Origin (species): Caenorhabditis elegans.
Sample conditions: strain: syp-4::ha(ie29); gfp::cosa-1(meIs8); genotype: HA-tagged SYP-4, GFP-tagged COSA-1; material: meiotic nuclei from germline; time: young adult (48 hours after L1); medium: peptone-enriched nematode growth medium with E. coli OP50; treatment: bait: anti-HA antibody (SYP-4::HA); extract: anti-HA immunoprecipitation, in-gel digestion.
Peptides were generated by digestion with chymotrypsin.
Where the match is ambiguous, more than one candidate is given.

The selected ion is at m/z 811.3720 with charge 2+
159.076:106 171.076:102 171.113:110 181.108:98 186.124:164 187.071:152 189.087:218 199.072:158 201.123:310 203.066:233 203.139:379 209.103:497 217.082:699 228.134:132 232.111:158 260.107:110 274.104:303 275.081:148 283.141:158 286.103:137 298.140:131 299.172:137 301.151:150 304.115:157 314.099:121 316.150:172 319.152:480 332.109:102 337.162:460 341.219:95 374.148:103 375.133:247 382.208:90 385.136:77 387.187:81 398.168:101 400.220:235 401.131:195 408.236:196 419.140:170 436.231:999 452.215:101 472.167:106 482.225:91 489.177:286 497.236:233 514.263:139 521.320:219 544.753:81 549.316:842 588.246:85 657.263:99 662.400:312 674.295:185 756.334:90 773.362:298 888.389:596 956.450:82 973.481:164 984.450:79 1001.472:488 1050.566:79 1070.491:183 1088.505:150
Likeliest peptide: GKDVNC[Carbamidomethyl]VDISESDAL [high, 99%]
PTMs: carbamidomethylation on C6; Molecular formula: C65H108N18O28S; Calculated mass: 1620.7301 Da; Mass error: -0.4 ppm; Explained intensity: 43%; Cleavages seen: 10 of 14; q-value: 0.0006; Taxon: Caenorhabditis elegans; Precursor neutral mass: 1620.729 Da; Residues the ladder does not order: G1-K2, E11-D13, A14-L15
Fragment matches: 186.124 [b2]; 203.139 [y2]; 274.104 [int(SDA)]; 283.141 [b3-H2O]; 286.103 [int(SES-H2O)]; 298.140 [int(DIS-H2O)]; 301.151 [b3]; 304.115 [int(SES)]; 314.099 [int(ESD-H2O)]; 316.150 [int(DIS)]; 332.109 [int(ESD)]; 374.148 [int(VNC[Carbamidomethyl])]; 375.133 [int(C[Carbamidomethyl]VD)]; 382.208 [b4-H2O]; 387.187 [b7²⁺]; 400.220 [b4]; 419.140 [int(SESD)]; 489.177 [int(DVNC[Carbamidomethyl])]; 497.236 [b5-NH3]; 514.263 [b5]; 544.753 [b10²⁺]; 657.263 [b6-NH3]; 674.295 [b6]; 756.334 [b7-NH3]; 773.362 [b7]; 888.389 [b8]; 973.481 [a9]; 984.450 [b9-NH3]; 1001.472 [b9]; 1070.491 [b10-H2O]; 1088.505 [b10]